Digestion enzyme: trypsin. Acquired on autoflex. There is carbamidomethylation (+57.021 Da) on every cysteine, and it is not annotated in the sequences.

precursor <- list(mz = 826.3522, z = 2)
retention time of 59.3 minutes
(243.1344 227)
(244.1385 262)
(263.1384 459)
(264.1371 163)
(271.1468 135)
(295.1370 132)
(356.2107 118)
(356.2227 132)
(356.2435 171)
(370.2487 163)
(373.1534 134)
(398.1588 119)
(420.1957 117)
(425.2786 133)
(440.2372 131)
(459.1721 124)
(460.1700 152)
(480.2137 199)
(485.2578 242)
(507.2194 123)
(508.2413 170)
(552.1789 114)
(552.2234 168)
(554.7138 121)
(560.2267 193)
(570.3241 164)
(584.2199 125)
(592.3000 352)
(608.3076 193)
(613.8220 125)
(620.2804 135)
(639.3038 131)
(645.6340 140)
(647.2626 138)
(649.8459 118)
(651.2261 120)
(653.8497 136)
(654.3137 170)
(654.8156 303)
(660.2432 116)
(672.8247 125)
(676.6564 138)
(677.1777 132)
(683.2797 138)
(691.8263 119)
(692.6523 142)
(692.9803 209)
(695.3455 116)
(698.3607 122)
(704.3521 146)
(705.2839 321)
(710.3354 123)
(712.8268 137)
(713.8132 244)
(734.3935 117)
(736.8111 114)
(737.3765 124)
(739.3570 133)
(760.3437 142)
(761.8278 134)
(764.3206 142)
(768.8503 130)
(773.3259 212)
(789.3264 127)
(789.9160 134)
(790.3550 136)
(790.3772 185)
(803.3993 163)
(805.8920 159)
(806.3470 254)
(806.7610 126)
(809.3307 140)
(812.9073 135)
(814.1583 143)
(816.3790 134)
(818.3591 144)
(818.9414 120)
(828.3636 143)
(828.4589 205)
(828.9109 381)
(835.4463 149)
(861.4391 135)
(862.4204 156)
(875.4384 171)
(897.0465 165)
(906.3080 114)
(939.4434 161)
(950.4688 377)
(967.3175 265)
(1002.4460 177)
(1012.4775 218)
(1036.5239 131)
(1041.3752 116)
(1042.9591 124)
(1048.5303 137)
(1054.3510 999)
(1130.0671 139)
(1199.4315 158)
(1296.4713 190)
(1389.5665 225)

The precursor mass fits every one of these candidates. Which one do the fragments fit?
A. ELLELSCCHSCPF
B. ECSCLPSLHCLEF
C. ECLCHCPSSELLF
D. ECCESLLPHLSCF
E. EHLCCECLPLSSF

Choose A, ELLELSCCHSCPF.

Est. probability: 99%
Peaks accounted for: 263.1384 -> y2+ | 647.2626 -> y5+ | 967.3175 -> y7+ | 1054.3510 -> y8+ | 584.2199 -> y9++ | 1296.4713 -> y10+ | 705.2839 -> y11++ | 761.8278 -> y12++ | 243.1344 -> b2+ | 356.2227 -> b3+ | 485.2578 -> b4+ | 1389.5665 -> b11+